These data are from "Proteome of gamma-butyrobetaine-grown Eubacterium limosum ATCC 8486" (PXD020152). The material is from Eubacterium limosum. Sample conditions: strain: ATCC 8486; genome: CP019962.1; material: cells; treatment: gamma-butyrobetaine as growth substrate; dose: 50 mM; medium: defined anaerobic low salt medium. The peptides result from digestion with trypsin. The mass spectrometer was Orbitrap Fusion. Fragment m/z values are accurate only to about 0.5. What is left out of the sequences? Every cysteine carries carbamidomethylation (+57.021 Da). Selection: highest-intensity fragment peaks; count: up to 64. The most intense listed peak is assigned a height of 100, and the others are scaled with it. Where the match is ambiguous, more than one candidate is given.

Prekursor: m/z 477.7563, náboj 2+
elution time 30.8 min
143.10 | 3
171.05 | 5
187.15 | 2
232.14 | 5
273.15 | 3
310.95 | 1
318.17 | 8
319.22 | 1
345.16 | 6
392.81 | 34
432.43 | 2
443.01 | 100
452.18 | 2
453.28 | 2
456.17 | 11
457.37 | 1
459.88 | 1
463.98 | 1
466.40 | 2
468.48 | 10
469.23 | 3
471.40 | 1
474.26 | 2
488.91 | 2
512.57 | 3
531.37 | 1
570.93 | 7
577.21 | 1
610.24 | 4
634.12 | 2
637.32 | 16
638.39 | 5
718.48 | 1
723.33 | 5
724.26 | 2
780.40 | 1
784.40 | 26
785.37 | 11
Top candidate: GIFYELGR, 0.99
Modified residues: none; Calculated monoisotopic mass: 953.4971 Da; Intensity explained: 52%
Matched peaks: y6^2+ at 392.81; y6 at 784.40; y5 at 637.32; y6 13C at 785.37; y4-H2O at 456.17; prec-H2O^2+ at 468.48; b3 at 318.17; y3 at 345.16; b6 at 723.33; b2 at 171.05; y5 13C at 638.39; y2 at 232.14; b5 at 610.24; a2 at 143.10; a4 at 453.28; b6 13C at 724.26; b7 at 780.40